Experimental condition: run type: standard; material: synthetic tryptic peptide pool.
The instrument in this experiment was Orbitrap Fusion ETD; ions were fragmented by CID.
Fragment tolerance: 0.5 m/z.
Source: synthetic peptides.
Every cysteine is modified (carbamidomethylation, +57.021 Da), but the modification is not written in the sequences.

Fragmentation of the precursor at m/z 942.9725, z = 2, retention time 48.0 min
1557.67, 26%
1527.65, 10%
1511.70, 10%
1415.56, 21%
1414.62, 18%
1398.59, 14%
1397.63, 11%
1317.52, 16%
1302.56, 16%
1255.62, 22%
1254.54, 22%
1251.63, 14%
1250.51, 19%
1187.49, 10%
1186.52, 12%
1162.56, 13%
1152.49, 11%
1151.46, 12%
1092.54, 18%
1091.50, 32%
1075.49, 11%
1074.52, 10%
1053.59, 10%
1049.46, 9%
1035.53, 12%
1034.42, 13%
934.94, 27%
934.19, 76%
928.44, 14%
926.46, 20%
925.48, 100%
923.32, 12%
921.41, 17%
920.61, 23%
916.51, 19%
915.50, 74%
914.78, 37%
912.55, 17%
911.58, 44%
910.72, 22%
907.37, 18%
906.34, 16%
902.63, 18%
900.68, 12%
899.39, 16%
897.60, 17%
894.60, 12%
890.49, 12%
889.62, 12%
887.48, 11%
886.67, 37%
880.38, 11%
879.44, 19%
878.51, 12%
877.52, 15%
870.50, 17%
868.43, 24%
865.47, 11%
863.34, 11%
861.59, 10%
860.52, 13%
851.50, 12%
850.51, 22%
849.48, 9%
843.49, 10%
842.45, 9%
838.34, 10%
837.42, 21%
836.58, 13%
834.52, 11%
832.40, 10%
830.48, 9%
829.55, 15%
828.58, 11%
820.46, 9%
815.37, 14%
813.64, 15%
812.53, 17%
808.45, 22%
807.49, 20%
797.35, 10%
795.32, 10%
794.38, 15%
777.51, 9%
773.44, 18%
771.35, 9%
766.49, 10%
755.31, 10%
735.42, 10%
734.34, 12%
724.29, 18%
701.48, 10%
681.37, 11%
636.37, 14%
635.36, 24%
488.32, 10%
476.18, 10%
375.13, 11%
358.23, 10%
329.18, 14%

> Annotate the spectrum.
375.13 is y3 +NNK | 488.32 is y4 +L | 635.36 is y5 +F | 734.34 is y6 +V | 849.48 is y7 +D | 1034.42 is y9 +GQ | 1091.50 is y10 +G | 1254.54 is y11 +Y | 1414.62 is y12 +C | 886.67 is y15^2 +PLF | 794.38 is b6 | 1151.46 is b10 | 1250.51 is b11 +V | 1397.63 is b12 +F | 832.40 is y7-NH3 | 934.19 is precursor-H2O^2 | 795.32 is b6 isotope | 1092.54 is y10 isotope | 1251.63 is b11 isotope | 1255.62 is y11 isotope

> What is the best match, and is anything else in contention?
LPLFCYGGQDVFLNNK (firm)